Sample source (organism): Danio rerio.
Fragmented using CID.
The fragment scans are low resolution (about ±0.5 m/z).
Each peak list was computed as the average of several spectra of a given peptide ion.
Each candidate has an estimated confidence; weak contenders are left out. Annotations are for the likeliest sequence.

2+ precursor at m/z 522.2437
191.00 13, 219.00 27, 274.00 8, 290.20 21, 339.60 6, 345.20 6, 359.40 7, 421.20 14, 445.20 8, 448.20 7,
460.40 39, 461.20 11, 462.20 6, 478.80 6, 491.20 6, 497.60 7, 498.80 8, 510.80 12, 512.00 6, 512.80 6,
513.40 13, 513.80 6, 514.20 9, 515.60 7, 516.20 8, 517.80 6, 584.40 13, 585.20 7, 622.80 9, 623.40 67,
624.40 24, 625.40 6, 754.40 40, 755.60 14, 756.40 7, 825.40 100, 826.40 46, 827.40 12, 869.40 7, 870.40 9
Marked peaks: [(460.40, "y3"), (623.40, "y4"), (754.40, "y5"), (825.40, "y6"), (478.80, "y7++"), (219.00, "b2"), (290.20, "b3"), (421.20, "b4"), (584.40, "b5"), (869.40, "b7"), (191.00, "a2"), (513.40, "parent-H2O++"), (461.20, "y3 iso1"), (624.40, "y4 iso1"), (755.60, "y5 iso1"), (826.40, "y6 iso1")]
Call: SMAMYWVR - 99%
Modifications: none
Calculated mass: 1042.4728 Da
Matched intensity: 72%